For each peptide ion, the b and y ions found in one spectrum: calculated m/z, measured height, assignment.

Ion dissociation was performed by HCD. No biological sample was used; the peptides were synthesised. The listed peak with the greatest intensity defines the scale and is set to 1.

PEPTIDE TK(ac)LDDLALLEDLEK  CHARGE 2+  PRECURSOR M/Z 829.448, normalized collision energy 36
147.113;0.08 y1
272.160;1.00 b2
276.155;0.11 y2
385.245;0.21 b3
389.239;0.17 y3
500.271;0.12 b4
504.266;0.28 y4
615.298;0.11 b5
633.309;0.24 y5
728.383;0.03 b6
746.393;0.24 y6
799.420;0.02 b7
859.477;0.17 y7
912.504;0.02 b8
930.514;0.18 y8
1043.598;0.08 y9
1158.625;0.07 y10
1273.652;0.14 y11
1386.736;0.17 y12

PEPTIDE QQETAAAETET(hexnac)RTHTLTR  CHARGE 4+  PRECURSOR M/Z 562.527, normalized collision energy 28
175.119;0.04 y1
257.124;0.19 b2
386.167;0.04 b3
473.579;0.03 y10 3+
563.952;0.18 y13 3+
587.631;0.08 y14 3+
594.820;0.25 y8 2+
620.285;0.09 b15 3+
629.289;0.29 b6
659.341;0.35 y9 2+
664.327;0.24 y16 3+
709.865;1.00 y10 2+
774.387;0.62 y11 2+
809.905;0.55 y12 2+
845.424;0.39 y13 2+
880.942;0.13 y14 2+
931.466;0.04 y15 2+

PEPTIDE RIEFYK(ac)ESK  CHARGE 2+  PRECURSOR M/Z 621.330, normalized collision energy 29
147.113;0.27 y1
234.145;0.96 y2
270.192;0.02 b2
363.187;0.17 y3
399.235;0.17 b3
440.240;0.10 b6 2+
504.761;0.03 b7 2+
533.293;0.13 y4
546.303;0.12 b4
548.277;0.03 b8 2+
696.356;0.05 y5
709.367;0.30 b5
843.425;0.10 y6
879.472;0.48 b6
972.467;0.05 y7
1008.515;1.00 b7
1085.551;0.06 y8
1095.547;0.30 b8

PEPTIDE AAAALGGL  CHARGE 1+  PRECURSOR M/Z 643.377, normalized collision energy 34
132.102;0.06 y1
143.081;0.05 b2
189.123;0.11 y2
214.119;0.43 b3
246.145;0.15 y3
285.156;1.00 b4
359.229;0.31 y4
398.240;0.34 b5
430.266;0.10 y5
455.261;0.14 b6
501.303;0.06 y6
512.283;0.10 b7